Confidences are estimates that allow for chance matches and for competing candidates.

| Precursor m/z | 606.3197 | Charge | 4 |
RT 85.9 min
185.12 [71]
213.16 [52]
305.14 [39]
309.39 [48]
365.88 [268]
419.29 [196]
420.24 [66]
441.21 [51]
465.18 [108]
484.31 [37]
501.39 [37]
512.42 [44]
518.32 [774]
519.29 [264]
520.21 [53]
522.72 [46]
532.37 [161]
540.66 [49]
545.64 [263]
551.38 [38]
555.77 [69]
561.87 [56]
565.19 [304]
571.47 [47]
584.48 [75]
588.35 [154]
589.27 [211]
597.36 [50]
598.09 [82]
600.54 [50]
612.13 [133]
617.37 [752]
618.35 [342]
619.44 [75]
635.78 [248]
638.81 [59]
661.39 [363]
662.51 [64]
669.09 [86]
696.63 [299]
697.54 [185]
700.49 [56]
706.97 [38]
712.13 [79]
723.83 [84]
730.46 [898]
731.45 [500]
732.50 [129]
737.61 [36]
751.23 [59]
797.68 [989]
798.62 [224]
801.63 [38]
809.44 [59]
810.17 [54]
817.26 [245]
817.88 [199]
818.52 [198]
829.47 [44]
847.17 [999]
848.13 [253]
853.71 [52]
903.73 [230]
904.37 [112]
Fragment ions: 305.14 y3+ | 419.29 y4+ | 518.32 y5+ | 617.37 y6+ | 730.46 y7+ | 365.88 y7++ | 829.47 y8+ | 797.68 b14++ | 847.17 b15++ | 565.19 b15+++ | 903.73 b16++ | 635.78 b17+++ | 669.09 b18+++ | 420.24 y4+ 13C | 519.29 y5+ 13C | 618.35 y6+ 13C | 731.45 y7+ 13C
Candidates, best first: {"HKPQYAPHVDTGDFVIVVNASK": "good"}
Mods: none; Monoisotopic mass: 2421.2441 Da; Mass error: +2.3 ppm; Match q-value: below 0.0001; Species: Cutibacterium granulosum; Order not fixed by the main ion series: H1-F14, A20-K22

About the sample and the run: The sample derives from Cutibacterium granulosum DSM 20700. Digestion enzyme: trypsin. The peptide ions were fragmented by CID; the mass spectrometer was Orbitrap Fusion Lumos. Fragments were measured at unit resolution, so match them within 0.5 m/z.